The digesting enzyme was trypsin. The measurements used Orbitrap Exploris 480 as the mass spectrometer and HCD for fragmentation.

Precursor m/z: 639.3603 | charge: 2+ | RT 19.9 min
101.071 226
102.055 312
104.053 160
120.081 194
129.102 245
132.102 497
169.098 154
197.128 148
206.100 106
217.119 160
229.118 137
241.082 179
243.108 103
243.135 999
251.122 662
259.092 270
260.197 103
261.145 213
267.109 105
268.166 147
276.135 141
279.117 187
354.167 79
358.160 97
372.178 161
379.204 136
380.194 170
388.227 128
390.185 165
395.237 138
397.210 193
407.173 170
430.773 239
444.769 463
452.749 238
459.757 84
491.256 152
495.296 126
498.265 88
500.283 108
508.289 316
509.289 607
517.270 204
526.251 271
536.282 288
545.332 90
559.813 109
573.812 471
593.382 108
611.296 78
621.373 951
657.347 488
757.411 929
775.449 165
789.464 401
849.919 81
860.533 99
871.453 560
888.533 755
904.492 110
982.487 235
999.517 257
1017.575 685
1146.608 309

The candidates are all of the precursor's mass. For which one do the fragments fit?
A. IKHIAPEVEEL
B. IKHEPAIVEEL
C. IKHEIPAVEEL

IKHEIPAVEEL, labeled C.

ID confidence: 0.99
Assignments: imm(E) = 102.055; y1 = 132.102; internal-PA = 169.098; internal-VE = 229.118; internal-EE-H2O = 241.082; y2-H2O = 243.135; internal-EE = 259.092; y2 = 261.145; internal-HE = 267.109; internal-PAV = 268.166; internal-VEE = 358.160; y3-H2O = 372.178; internal-HEI = 380.194; y3 = 390.185; b7 2+ = 395.237; internal-PAVE = 397.210; b8 2+ = 444.769; b9-H2O 2+ = 500.283; b4 = 508.289; b9 2+ = 509.289; internal-PAVEE = 526.251; b10 2+ = 573.812; a5 = 593.382; b5 = 621.373; y6 = 657.347; b7 = 789.464; a8 = 860.533; b8 = 888.533; b9 = 1017.575; b10 = 1146.608